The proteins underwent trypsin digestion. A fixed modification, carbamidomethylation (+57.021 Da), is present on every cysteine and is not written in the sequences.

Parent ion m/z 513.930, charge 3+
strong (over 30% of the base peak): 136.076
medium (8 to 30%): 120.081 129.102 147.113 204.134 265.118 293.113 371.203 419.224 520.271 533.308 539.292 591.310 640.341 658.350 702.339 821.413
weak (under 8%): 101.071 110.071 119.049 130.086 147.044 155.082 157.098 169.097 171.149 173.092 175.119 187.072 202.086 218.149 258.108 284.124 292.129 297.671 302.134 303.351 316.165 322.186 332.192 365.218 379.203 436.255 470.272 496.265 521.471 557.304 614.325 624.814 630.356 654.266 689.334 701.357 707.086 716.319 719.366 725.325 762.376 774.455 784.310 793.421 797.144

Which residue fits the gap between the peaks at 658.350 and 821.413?
Taking the difference yields 163.063, in agreement with tyrosine (Y), residue mass 163.063.

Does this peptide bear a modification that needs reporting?
Negative.

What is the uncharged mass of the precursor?
From (m/z − 1.00728) × 3 we get 1538.768 Da.

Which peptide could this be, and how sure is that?
RVDVSTYQATSGAGK - 99%

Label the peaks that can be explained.
101.07: imm(Q); 120.08: b2-NH3++; 129.10: y1-H2O; 130.09: y1-NH3; 136.08: imm(Y); 147.11: y1; 155.08: int(AT-H2O); 173.09: int(AT); 204.13: y2; 265.12: int(TY); 284.12: int(DVS-H2O); 292.13: int(YQ); 302.13: int(DVS); 332.19: y4; 371.20: b3; 419.22: y5; 470.27: b4; 520.27: y6; 539.29: b5-H2O; 557.30: b5; 591.31: y7; 630.36: a6; 640.34: b6-H2O; 658.35: b6; 701.36: y8-H2O; 702.34: y8-NH3; 719.37: y8; 793.42: a7; 821.41: b7

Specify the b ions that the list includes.
b3, b4, b5, b6 and b7.

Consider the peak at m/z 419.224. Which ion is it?
At m/z 419.224 the ion is y5, which denotes the last 5 residues (SGAGK), charge 1+.

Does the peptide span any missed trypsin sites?
After R1; 1 in total.

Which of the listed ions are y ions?
y1, y2, y4, y5, y6, y7 and y8.